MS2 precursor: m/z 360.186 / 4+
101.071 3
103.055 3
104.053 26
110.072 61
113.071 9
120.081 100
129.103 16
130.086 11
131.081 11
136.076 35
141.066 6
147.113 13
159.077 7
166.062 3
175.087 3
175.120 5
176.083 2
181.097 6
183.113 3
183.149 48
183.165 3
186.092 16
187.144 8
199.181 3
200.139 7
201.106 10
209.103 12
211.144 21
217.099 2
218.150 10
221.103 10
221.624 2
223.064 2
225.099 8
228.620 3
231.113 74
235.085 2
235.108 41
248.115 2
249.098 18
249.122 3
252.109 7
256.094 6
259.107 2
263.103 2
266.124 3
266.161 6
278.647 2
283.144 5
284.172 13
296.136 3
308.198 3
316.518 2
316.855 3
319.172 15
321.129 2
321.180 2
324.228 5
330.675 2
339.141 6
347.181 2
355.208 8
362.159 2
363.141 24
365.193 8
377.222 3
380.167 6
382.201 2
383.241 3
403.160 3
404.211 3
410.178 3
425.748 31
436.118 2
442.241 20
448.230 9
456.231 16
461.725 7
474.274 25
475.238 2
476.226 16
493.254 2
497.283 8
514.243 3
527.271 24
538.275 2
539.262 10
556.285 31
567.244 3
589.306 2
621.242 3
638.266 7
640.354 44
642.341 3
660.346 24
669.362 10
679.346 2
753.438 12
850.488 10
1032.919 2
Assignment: EFQHNLLNSHAK
Conf.: very high, 99%
PTMs: none | Chemical formula: C63H96N20O19 | Share of listed intensity explained: 31% | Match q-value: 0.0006 | Protein match: tRNA pseudouridine synthase D (truD, A0A3N5BSH2) | Protein's organism: Helicobacter pylori | Measured neutral mass: 1436.715 Da | Residues whose order the peaks leave open: E1-L6
Assigned peaks:
ion	m/z
F immonium	120.08
H immonium	110.07
y_5	556.29
y_4	442.24
y_1-H2O	129.10
y_1	147.11
y_1-NH3	130.09
y_5-NH3	539.26
y_6	669.36
y_2	218.15
y_3	355.21
internal HNL	365.19
b_5-H2O	638.27
y_2-H2O	200.14
internal QHN	380.17
internal NSH	339.14
Q immonium	101.07
a_2	249.12
internal NSHA	410.18
internal SHA	296.14
internal QHNL	493.25
internal NSH-H2O	321.13
y_4^2	221.62
y_5^2	278.65
b_2-H2O	259.11
y_5-H2O	538.28

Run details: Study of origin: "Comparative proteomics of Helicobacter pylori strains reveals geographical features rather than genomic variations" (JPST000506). Sample conditions: organism: Helicobacter pylori. Proteins were proteolysed with trypsin.